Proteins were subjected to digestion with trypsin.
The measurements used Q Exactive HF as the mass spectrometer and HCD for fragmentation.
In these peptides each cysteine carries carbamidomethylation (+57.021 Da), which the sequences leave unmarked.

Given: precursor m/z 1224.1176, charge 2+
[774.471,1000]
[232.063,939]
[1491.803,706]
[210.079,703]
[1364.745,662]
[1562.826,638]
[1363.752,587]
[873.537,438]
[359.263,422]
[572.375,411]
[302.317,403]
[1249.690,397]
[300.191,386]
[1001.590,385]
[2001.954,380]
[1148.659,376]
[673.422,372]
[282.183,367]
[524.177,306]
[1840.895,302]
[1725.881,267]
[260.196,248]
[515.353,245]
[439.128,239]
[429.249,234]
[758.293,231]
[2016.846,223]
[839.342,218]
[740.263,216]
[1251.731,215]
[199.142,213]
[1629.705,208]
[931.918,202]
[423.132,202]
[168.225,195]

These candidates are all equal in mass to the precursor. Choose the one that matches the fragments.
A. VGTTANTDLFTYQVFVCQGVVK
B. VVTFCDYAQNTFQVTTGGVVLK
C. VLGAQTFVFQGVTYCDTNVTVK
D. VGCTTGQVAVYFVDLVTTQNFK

B, which is VVTFCDYAQNTFQVTTGGVVLK.

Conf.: very high, 99%
Explained peaks: 260.20 -> y2, 359.26 -> y3, 515.35 -> y5, 572.38 -> y6, 673.42 -> y7, 774.47 -> y8, 873.54 -> y9, 1001.59 -> y10, 1148.66 -> y11, 1363.75 -> y13, 1491.80 -> y14, 1562.83 -> y15, 199.14 -> b2, 300.19 -> b3, 282.18 -> b3-H2O, 429.25 -> b4-H2O, 423.13 -> int FCD, 439.13 -> int CDY, 524.18 -> int TFCD, 1364.75 -> y13 M+1